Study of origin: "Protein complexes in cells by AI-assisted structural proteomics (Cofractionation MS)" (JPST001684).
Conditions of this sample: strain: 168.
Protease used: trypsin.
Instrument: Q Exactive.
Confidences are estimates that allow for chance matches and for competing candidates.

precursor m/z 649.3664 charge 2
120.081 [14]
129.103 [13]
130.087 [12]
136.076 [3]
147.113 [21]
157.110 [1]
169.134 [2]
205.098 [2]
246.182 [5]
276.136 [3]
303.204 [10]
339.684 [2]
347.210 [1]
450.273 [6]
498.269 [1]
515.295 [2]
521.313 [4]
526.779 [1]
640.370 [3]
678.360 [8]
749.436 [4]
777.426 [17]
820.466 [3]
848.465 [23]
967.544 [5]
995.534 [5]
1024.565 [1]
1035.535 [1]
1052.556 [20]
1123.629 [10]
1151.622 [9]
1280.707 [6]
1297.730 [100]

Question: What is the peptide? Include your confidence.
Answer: RSASIYVAFGVK
Match confidence: high

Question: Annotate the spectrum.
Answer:
1297.730 → parent
848.465 → b(8)
147.113 → y(1)
1052.556 → b(10)
777.426 → b(7)
120.081 → immonium F
129.103 → y(1)-H2O
130.087 → y(1)-NH3
1123.629 → y(11)-H2O
303.204 → y(3)
1151.622 → b(11)
678.360 → b(6)
450.273 → y(4)
246.182 → y(2)
995.534 → b(9)
967.544 → a(9)
521.313 → y(5)
749.436 → a(7)
820.466 → a(8)
276.136 → int AFG
136.076 → immonium Y
640.370 → parent-H2O++
339.684 → b(6)++
515.295 → b(5)
205.098 → int FG
1035.535 → b(10)-NH3
498.269 → b(9)++
526.779 → b(10)++
1024.565 → a(10)

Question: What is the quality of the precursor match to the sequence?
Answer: That is an error of -0.6 ppm, since the calculated m/z is 649.3668.

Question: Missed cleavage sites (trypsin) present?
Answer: After R1; 1 in total.

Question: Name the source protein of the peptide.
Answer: Isoleucine--tRNA ligase (ileS, Q45477), residues 205 to 216.